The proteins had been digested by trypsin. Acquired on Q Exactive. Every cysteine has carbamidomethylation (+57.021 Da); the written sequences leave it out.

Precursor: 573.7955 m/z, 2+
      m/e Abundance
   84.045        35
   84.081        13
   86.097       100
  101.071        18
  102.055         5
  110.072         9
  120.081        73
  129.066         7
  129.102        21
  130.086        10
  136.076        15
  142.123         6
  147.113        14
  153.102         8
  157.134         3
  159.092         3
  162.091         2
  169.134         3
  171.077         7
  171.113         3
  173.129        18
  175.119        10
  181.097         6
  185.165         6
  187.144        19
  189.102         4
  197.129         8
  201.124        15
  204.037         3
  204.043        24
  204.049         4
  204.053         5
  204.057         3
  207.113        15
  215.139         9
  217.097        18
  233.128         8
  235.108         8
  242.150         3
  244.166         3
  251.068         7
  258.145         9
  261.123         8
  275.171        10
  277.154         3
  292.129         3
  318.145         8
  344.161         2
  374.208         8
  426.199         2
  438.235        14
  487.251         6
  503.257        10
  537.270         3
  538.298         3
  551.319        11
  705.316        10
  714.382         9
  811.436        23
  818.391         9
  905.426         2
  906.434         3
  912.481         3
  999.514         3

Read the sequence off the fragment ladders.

With m/z 573.7955 and charge 2+, the precursor has a neutral mass of 1145.576 Da.

y ions in order from the C-terminus, measured from water plus a proton (19.018):
y1 147.113: +128.095 = K
y2 275.171: +128.058 = Q
y3 438.235: +163.064 = Y
y4 551.319: +113.084 = L/I
y5 714.382: +163.063 = Y
y6 811.436: +97.054 = P
y7 912.481: +101.045 = T
y8 999.514: +87.033 = S
Final y -> MH+: 147.07 = F

Peptide match FSTPYLYQK; calc. mass 1145.576 Da. The mass differences alone cannot distinguish L from I.

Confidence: very high, 99%
Explained peaks:
imm. L/I	86.097
imm. F	120.081
imm. Q-NH3	84.045
y6	811.436
y1-H2O	129.102
imm. Q	101.071
b2-H2O	217.097
a2	207.113
imm. Y	136.076
y1	147.113
y3	438.235
imm. K-NH3	84.081
y4	551.319
y2	275.171
y1-NH3	130.086
y2-NH3	258.145
y5	714.382
internal-PY	261.123
b3-H2O	318.145
b2	235.108
internal-PY-CO	233.128
internal-PYL	374.208
internal-YQ	292.129
internal-PYLY	537.270
y8	999.514
internal-YL	277.154
y7	912.481